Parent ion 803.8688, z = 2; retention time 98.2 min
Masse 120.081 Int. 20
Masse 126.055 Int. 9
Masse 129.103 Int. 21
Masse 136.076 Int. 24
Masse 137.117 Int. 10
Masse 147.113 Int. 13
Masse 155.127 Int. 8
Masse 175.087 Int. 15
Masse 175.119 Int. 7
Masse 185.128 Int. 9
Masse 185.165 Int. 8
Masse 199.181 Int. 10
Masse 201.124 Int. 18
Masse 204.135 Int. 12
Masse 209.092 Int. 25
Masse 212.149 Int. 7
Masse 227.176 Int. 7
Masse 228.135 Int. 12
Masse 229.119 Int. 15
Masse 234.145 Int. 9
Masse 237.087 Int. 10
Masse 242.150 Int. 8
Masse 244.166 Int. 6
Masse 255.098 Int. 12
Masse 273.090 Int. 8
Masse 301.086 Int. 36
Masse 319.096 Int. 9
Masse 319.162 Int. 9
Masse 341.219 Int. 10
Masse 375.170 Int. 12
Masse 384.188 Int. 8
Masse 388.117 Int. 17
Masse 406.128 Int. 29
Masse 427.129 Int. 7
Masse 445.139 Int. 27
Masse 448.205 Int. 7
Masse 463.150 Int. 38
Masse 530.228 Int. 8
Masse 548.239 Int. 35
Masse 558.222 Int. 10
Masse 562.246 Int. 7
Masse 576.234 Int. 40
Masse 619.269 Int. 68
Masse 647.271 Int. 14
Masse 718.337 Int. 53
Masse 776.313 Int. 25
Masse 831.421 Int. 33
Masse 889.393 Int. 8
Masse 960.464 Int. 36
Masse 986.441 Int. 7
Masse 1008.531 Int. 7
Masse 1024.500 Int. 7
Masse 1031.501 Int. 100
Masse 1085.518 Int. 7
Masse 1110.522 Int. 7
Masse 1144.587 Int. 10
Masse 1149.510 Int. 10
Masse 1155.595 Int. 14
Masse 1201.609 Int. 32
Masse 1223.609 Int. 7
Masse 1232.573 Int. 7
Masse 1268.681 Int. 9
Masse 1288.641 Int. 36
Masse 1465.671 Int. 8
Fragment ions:
ion	m/z
y1 +K	147.113
y2 +G	204.135
y3 +D	319.162
y4 +E	448.205
y5 +N	562.246
y6 +G	619.269
y7 +V	718.337
y8 +I	831.421
y9 +E	960.464
y10 +A	1031.501
y11 +I	1144.587
y12 +G	1201.609
y13 +S	1288.641
b2 +[Acetyl]-M[Oxidation]E	319.096
b3 +S	406.128
b4 +G	463.150
b5 +I	576.234
b6 +A	647.271
b7 +E	776.313
b8 +I	889.393
y1-H2O	129.103
b2-CH4SO	255.098
b2-H2O	301.086
b3-H2O	388.117
b4-H2O	445.139
b5-H2O	558.222
a5	548.239
IA internal	185.128
GIA internal	242.150
ID: [Acetyl]-M[Oxidation]ESGIAEIVGNEDGK [85%] / another sequence or form [15%]
Modifications: acetylation on the N-terminus and oxidation on M1 | Molecular formula: C65H107N17O28S | Calculated monoisotopic mass: 1605.7192 Da | Error: +2.4 ppm | Intensity explained: 67% | Observed mass: 1605.723 Da

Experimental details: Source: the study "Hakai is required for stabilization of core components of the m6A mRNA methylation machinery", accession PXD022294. Species: Drosophila melanogaster. Sample conditions: strain: S2R+; material: cells; silac mix: Hakai knockdown (heavy) vs lacZ control knockdown (light), forward. Digest: trypsin. Recorded with HCD fragmentation (instrument: Q Exactive Plus).